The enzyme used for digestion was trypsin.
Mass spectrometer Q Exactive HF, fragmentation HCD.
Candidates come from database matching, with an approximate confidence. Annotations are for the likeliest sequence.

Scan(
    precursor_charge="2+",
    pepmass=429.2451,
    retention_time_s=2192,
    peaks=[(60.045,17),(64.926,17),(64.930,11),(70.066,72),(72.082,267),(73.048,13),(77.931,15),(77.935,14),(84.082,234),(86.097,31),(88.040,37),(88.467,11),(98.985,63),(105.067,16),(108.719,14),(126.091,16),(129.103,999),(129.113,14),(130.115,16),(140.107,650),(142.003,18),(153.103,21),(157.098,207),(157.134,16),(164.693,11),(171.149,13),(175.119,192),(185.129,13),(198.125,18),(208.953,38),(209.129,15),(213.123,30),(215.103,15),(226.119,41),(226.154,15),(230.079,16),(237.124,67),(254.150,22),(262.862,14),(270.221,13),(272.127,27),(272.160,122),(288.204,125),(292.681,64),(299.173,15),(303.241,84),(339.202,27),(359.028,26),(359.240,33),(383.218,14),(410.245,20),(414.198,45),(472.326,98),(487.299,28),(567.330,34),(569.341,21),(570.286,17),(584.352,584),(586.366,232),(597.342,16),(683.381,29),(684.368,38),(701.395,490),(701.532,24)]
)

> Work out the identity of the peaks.
175.119	y1
288.204	y2
472.326	y3
586.366	y4
701.395	y5
157.098	b2
272.127	b3
570.286	b5
683.381	b6
569.341	y4-NH3
684.368	y5-NH3
129.103	a2
215.103	int VD
230.079	int DN
299.173	int NK[+56.0262]
414.198	int DNK[+56.0262]
72.082	V immonium
86.097	L/I immonium
88.040	D immonium
129.113	R immonium

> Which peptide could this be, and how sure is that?
GVDNK[+56.0262]IR
Reliability: 0.90
Alternatives: none in contention

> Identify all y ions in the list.
y1, y2, y3, y4 and y5.